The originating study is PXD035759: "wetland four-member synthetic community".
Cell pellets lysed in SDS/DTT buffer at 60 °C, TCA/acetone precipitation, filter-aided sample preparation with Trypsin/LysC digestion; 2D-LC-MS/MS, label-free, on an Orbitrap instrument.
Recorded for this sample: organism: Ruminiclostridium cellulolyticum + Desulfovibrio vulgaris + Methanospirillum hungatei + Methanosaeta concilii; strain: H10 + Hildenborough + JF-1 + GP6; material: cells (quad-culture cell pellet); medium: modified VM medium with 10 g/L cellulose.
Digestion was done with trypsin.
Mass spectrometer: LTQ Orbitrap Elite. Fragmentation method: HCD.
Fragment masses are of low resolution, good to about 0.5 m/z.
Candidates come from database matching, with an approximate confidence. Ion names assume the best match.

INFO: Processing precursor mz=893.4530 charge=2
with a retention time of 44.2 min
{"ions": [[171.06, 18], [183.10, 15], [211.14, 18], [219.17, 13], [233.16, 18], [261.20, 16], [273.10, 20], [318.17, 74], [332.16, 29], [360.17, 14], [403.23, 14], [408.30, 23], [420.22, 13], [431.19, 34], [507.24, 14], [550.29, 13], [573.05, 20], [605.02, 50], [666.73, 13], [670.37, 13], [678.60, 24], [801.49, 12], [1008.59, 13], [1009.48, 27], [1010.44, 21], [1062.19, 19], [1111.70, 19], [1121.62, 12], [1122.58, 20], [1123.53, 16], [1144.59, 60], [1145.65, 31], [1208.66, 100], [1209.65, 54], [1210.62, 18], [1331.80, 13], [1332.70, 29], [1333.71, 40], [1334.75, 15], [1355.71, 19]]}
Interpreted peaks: y12 = 1208.66; b3 = 318.17; y12 isotope = 1209.65; y12^2+ = 605.02; b4 = 431.19; y13^2+ = 678.60; y4 = 408.30; y11 = 1111.70; y13 = 1355.71; b2 = 171.06; y5 = 507.24; a4 = 403.23; a5 = 550.29; y6 = 670.37
Plausible peptides:
  VAFLFPGQGAQYVGM[Oxidation]GK - 99%
Modified residues: oxidation on M15; Precursor mass error: -0.3 ppm; Matched intensity: 47%; Backbone bonds with an ion: 8 of 16; From protein: Malonyl CoA-acyl carrier protein transacylase (Ccel_0683, B8I7Q6); Residues: 4-20; Protein's organism: Ruminiclostridium cellulolyticum; Observed mass: 1784.891 Da; Residues whose order the peaks leave open: V1-A2, G7-Q11, G14-K17